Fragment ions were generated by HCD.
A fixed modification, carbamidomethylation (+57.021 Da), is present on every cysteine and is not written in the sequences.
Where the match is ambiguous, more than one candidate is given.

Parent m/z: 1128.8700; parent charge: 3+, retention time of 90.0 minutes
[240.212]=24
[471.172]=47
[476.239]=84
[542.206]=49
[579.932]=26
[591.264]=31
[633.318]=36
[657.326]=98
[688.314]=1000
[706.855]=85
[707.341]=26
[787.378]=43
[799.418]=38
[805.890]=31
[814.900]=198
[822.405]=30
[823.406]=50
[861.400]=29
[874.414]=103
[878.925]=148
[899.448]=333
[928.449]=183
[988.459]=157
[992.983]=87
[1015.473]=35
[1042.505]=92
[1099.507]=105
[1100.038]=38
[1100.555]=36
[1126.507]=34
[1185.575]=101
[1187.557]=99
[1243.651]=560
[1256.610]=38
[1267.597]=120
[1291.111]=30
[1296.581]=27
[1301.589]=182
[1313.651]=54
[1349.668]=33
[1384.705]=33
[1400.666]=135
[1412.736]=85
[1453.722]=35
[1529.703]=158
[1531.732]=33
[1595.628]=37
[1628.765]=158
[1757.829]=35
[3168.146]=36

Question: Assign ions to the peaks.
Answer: y4 = 476.24 | y5 +D = 591.26 | y6 +P = 688.31 | y7 +V = 787.38 | y8 +S = 874.41 | y9 +N = 988.46 | y11 +AQ = 1187.56 | y12 +N = 1301.59 | y13 +V = 1400.67 | y14 +E = 1529.70 | b6 = 799.42 | b7 +E = 928.45 | b8 +S = 1015.47 | b10 +LG = 1185.58 | b11 +Q = 1313.65 | b11++ = 657.33 | b12 +V = 1412.74 | b12++ = 706.86 | b14 +TD = 1628.77 | b14++ = 814.90 | b15++ +Q = 878.93 | b17++ +VE = 992.98 | b18++ +V = 1042.51 | y10-NH3 = 1099.51 | b14-H2O++ = 805.89 | b23-NH3++ = 1291.11 | int(PDEE) = 471.17 | int(PDEEA) = 542.21

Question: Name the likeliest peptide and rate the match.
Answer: RQKQEEESLGQVTDQVEVNAQNSVPDEEAK
Reliability: 90%

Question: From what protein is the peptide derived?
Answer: Caldesmon (CALD1, Q05682), residues 51 to 80.

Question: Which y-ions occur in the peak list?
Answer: y4, y5, y6, y7, y8, y9, y11, y12, y13 and y14.